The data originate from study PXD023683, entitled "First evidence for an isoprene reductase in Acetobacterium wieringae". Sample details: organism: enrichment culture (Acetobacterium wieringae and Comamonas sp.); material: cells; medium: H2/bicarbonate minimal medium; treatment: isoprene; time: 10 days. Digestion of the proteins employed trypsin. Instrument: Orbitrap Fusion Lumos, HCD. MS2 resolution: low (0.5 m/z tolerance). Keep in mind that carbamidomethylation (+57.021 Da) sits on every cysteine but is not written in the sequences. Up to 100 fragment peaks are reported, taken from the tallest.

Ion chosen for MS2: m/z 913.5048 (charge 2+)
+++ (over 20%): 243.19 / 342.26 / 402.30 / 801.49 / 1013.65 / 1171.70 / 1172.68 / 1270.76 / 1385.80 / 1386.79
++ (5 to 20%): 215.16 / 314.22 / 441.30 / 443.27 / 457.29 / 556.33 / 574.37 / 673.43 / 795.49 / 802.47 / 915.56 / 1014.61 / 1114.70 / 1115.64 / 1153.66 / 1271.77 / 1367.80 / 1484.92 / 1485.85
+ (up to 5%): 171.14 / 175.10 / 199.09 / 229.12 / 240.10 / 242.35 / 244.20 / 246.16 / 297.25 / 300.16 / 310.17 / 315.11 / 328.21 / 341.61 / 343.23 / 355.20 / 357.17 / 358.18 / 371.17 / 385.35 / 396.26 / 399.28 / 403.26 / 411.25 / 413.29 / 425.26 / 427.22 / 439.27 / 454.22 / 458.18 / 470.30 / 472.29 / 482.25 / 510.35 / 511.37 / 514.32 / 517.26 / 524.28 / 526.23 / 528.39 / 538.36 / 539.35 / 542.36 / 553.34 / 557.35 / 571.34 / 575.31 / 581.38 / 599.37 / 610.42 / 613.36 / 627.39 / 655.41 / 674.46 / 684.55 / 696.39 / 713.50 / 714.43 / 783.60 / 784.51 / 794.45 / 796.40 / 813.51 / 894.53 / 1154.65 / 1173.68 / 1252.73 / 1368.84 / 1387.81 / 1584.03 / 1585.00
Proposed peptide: LEVVDVGTVIQVGDGVAR
Certainty: near certain, 99%
Could also be: n/a
Modified residues: none; Calculated monoisotopic mass: 1824.9945 Da; Explained intensity: 79%; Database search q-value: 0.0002; Observed mass: 1824.995 Da; Residues the ladder does not order: L1-E2, V9-I10, G15-V16
Assigned peaks: 175.10 y(1), 215.16 a(2), 229.12 y(2)-NH3, 243.19 b(2), 246.16 y(2), 314.22 a(3), 328.21 y(3)-NH3, 342.26 b(3), 385.35 y(4)-NH3, 402.30 y(4), 403.26 y(4) 13C, 413.29 a(4), 441.30 b(4), 517.26 y(5), 528.39 a(5), 538.36 b(5)-H2O, 539.35 b(5)-H2O 13C, 556.33 b(5), 574.37 y(6), 575.31 y(6) 13C, 627.39 a(6), 673.43 y(7), 674.46 y(7) 13C, 784.51 y(8)-NH3, 795.49 b(8)-H2O, 796.40 b(8)-H2O 13C, 801.49 y(8), 802.47 y(8) 13C, 813.51 b(8), 894.53 b(9)-H2O, 1013.65 y(10), 1014.61 y(10) 13C, 1114.70 y(11), 1115.64 y(11) 13C, 1171.70 y(12), 1172.68 y(12) 13C, 1270.76 y(13), 1271.77 y(13) 13C, 1367.80 y(14)-H2O, 1385.80 y(14), 1386.79 y(14) 13C, 1484.92 y(15), 1485.85 y(15) 13C, 1584.03 y(16), 1585.00 y(16) 13C